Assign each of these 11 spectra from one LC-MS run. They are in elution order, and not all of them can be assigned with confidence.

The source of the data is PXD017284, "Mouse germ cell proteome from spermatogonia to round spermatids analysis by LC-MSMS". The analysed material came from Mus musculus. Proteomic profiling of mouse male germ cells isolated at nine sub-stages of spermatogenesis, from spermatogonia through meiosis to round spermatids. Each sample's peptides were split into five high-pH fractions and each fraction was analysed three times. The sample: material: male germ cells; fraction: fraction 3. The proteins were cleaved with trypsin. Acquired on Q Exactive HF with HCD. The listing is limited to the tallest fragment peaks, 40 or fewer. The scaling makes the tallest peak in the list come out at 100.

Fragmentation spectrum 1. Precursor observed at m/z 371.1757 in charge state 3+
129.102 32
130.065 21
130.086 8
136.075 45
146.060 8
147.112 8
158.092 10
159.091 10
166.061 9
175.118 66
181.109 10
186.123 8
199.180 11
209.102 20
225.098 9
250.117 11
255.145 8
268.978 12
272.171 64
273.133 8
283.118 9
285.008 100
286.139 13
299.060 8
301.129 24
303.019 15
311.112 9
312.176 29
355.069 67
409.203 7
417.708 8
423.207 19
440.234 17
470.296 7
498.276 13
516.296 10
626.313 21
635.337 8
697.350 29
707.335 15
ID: NYHAWQHR - 99%
Modifications: none; Taxon: Mus musculus; Measured neutral mass: 1110.505 Da
Assigned peaks: y1 = 175.12, imm(Y) = 136.08, y2 = 312.18, y5 = 697.35, y4 = 626.31, y3-17 = 423.21, y3 = 440.23, a2 = 250.12, y1-17 = 158.09, imm(W) = 159.09, y6^2 = 417.71

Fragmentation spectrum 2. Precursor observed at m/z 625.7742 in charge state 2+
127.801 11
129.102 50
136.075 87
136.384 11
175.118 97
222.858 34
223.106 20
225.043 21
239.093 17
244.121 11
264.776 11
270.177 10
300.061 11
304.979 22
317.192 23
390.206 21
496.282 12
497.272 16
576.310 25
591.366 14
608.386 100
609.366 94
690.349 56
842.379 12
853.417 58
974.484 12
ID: YSM[Oxidation]YNSVSQR - 99%
Modifications: oxidation on M3; Measured neutral mass: 1249.534 Da
Assigned peaks: y1 = 175.12, imm(Y) = 136.08, y7 = 853.42, y6 = 690.35, y5 = 576.31, y3 = 390.21, a2 = 223.11

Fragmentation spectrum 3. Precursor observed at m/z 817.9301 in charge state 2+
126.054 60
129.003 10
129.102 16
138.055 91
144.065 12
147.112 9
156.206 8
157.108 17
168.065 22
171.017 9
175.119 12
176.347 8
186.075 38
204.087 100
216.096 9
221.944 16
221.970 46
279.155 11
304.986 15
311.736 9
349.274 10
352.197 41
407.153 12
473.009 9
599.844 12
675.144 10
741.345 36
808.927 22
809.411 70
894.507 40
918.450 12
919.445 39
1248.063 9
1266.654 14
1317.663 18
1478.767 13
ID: RPSTSPDVLQGQPPR - 90%
Modifications: none; Taxon: Mus musculus; Measured neutral mass: 1633.846 Da
Assigned peaks: parent-17^2 = 809.41, y3-17 = 352.20, y8 = 894.51, b7 = 741.35, parent-18^2 = 808.93, y1-18 = 157.11, b12 = 1266.65, y14 = 1478.77, y1 = 175.12

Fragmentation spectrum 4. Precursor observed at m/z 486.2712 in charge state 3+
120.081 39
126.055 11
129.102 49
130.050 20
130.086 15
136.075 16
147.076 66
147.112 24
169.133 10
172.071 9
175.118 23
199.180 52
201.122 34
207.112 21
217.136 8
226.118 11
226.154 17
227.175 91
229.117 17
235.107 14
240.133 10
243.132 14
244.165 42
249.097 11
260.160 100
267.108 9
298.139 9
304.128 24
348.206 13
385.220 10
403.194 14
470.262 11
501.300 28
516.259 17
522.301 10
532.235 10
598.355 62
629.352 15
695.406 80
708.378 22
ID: VESFSVIPPPKEK - 90%
Modifications: none; Measured neutral mass: 1455.792 Da
Assigned peaks: y6 = 695.41, y5 = 598.36, y1-18 = 129.10, imm(F) = 120.08, a2 = 201.12, y4 = 501.30, y1 = 147.11, b2 = 229.12, y1-17 = 130.09, y6^2 = 348.21, b5-18 = 532.24, b3-18 = 298.14

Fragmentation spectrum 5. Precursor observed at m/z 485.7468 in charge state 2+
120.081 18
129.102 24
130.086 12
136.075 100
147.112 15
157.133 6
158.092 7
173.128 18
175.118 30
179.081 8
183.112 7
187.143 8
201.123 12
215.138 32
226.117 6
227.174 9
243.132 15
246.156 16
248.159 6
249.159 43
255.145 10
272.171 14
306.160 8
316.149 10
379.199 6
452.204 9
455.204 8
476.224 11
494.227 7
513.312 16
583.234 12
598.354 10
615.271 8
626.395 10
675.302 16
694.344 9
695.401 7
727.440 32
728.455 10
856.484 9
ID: IYSLDMTK - 99%
Modifications: none; Taxon: Mus musculus; Measured neutral mass: 969.479 Da
Assigned peaks: imm(Y) = 136.08, a2 = 249.16, y1-18 = 129.10, y1 = 147.11, y1-17 = 130.09, int SLD = 316.15, y6 = 694.34, y4 = 494.23, y2 = 248.16, y3 = 379.20

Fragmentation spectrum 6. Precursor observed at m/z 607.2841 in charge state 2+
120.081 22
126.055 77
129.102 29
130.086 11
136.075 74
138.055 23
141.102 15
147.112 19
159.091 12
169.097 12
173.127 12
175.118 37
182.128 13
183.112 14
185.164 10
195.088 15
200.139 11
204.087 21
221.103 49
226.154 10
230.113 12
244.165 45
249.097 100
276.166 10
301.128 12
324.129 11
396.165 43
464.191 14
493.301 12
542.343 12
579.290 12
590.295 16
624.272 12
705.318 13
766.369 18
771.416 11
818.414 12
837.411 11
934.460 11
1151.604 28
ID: [Gln->pyro-Glu]-QHFLDSMQPK - 99%
Modifications: cyclisation to pyroglutamate on the N-terminus; Taxon: Mus musculus; Measured neutral mass: 1212.554 Da
Assigned peaks: b2 = 249.10, a2 = 221.10, y2 = 244.17, b3 = 396.17, y1-18 = 129.10, imm(F) = 120.08, y1 = 147.11, y5 = 590.30, y6 = 705.32, b5 = 624.27, y1-17 = 130.09, y2-18 = 226.15

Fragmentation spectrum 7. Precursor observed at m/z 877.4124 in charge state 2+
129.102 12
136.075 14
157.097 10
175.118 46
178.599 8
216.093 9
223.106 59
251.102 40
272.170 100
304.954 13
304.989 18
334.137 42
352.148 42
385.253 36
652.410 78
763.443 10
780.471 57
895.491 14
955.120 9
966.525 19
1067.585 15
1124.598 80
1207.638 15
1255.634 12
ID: SYTM[Oxidation]MGTADQPGLIPR - 80%; or SYTMM[Oxidation]GTADQPGLIPR - 20%
Localization is not certain.
Taxon: Mus musculus; Measured neutral mass: 1752.810 Da
Assigned peaks under the best match: y2 = 272.17, y11 = 1124.60, y6 = 652.41, a2 = 223.11, y7 = 780.47, y1 = 175.12, b3-18 = 334.14, b3 = 352.15, b2 = 251.10, y3 = 385.25, y9 = 966.53, y10 = 1067.59, y8 = 895.49, imm(Y) = 136.08, y12 = 1255.63, y7-17 = 763.44

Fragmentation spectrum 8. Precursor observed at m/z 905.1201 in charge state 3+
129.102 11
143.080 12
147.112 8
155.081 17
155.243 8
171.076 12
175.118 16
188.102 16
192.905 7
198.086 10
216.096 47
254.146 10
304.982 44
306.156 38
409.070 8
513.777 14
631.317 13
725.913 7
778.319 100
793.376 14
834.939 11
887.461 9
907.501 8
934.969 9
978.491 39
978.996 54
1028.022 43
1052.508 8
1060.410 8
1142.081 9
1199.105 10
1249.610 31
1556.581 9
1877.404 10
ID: NTTNDLVSAETQSTPKPWEVRPSR - 90%
Modifications: none; Taxon: Mus musculus; Measured neutral mass: 2712.338 Da
Assigned peaks: y17^2+i = 979.00, b2 = 216.10, y18^2 = 1028.02, y17^2 = 978.49, y22^2 = 1249.61, a2 = 188.10, y1 = 175.12, y8^2 = 513.78, y14^2 = 834.94, b2-18 = 198.09, y21^2 = 1199.11, y16^2 = 934.97, y20^2 = 1142.08

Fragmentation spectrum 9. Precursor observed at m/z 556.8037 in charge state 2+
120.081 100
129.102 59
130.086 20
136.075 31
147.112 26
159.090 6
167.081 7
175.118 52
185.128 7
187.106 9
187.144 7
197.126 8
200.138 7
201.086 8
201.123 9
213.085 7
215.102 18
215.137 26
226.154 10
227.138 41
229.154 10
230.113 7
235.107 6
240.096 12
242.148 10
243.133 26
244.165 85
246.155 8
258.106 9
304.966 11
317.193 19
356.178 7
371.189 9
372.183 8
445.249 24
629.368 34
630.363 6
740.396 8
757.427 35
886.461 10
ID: [Acetyl]-ALEQALQAAR - 99%
Modifications: acetylation on the N-terminus; Taxon: Mus musculus; Measured neutral mass: 1111.593 Da
Assigned peaks: y1 = 175.12, b2 = 227.14, y7 = 757.43, y6 = 629.37, y4 = 445.25, y3 = 317.19, y8 = 886.46, int LEQ = 371.19, y7-17 = 740.40, y2 = 246.16, b3 = 356.18

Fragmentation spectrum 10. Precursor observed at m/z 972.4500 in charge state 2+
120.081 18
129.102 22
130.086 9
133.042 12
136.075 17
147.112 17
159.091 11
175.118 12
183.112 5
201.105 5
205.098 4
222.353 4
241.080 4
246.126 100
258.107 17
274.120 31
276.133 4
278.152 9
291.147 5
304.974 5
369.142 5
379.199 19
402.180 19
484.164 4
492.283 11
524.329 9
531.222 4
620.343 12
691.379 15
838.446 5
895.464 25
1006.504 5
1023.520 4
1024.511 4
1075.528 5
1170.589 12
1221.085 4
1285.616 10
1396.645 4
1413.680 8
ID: C[Carbamidomethyl]IQEQDFQGFAQLTMK - 99%
Modifications: carbamidomethylation on C1; Taxon: Mus musculus; Measured neutral mass: 1942.885 Da
Assigned peaks: a2 = 246.13, b2 = 274.12, y8 = 895.46, y1-18 = 129.10, b3 = 402.18, y3 = 379.20, imm(F) = 120.08, int QE = 258.11, y1 = 147.11, y6 = 691.38, y5 = 620.34, y10 = 1170.59, a1 = 133.04, y4 = 492.28, y11 = 1285.62, y1-17 = 130.09, y2 = 278.15, y12 = 1413.68, y7 = 838.45, y9-17 = 1006.50, y9 = 1023.52, int FQ = 276.13, b4 = 531.22, int GF = 205.10, y12-17 = 1396.65

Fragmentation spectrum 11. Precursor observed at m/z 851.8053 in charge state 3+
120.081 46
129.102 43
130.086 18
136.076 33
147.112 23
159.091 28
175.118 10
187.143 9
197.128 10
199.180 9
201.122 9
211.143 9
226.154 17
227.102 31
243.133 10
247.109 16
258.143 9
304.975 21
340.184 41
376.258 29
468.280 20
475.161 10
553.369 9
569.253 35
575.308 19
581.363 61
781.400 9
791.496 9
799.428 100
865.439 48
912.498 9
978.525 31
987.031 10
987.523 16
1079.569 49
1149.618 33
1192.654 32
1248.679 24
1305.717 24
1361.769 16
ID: KPEIIPLNEDVLLTLGKEEFQK - 99%
Modifications: none; Taxon: Mus musculus; Measured neutral mass: 2552.394 Da
Assigned peaks: b5 = 581.36, y9 = 1079.57, y7 = 865.44, imm(F) = 120.08, y1-18 = 129.10, int PEI = 340.18, int PLNED = 569.25, b10 = 1149.62, y10 = 1192.65, int PE = 227.10, y8 = 978.53, b11 = 1248.68, y1 = 147.11, b4 = 468.28, b10^2 = 575.31, y1-17 = 130.09, b2 = 226.15, b12 = 1361.77, y17^2 = 987.03, int EI = 243.13, b7 = 791.50, int IP = 211.14, a5 = 553.37, y2-17 = 258.14